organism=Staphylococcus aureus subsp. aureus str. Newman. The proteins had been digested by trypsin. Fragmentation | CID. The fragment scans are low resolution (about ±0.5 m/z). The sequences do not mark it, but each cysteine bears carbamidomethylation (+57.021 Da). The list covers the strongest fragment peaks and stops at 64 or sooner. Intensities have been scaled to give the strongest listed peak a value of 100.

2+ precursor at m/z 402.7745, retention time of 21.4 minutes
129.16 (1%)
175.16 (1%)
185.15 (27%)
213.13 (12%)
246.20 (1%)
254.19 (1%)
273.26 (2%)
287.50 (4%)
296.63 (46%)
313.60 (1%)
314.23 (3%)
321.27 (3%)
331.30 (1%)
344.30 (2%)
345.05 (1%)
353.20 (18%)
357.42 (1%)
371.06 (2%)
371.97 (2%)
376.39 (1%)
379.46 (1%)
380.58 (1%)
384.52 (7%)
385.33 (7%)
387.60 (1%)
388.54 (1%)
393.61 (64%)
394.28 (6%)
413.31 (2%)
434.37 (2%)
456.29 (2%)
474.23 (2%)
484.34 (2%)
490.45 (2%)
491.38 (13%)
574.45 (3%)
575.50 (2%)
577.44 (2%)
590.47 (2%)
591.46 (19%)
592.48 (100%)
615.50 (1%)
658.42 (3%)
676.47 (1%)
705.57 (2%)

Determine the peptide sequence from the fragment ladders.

The precursor ion at m/z 402.7745 carries charge 2+, so its neutral mass is 803.534 Da.

From the C-terminus, the y series, with water plus one proton (19.018) as its origin:
y 321.27: +302.25 = a gap, not read here
y 434.37: +113.10 = L/I
y 491.38: +57.01 = G
y 592.48: +101.10 = T
y 705.57: +113.09 = L/I
Remaining mass between the last y ion and MH+: 98.97 = V

b ions: N-terminus first, starting mass one proton (1.007):
b2 213.13: +212.12 = maybe D + P, or L/I + V; order not shown
b3 314.23: +101.10 = T
b5 484.34: +170.11 = maybe A + V, or G + L/I; order not shown
From: last b ion; to: whole peptide (MH+ - H2O); difference: 302.19 = a gap, not read here

Together the steps give VLTGL[302.25 Da], with each open stretch written as its mass. Mass does not tell L from I, so L stands for either.

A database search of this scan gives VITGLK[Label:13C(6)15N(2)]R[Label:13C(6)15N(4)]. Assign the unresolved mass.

The gap of 302.25 is K[Label:13C(6)15N(2)]R[Label:13C(6)15N(4)], calculated 302.219.
Its calculated mass is 803.535 Da, and the precursor gives 803.534.

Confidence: 0.99
Annotation: y5 = 592.48, prec-H2O++ = 393.61, y5++ = 296.63, y1 or a2 = 185.15, b4-H2O = 353.20, y4 = 491.38, b2 = 213.13, y5-H2O = 574.45, b3 = 314.23, y2 = 321.27, y3 = 434.37, y6 = 705.57, b5 = 484.34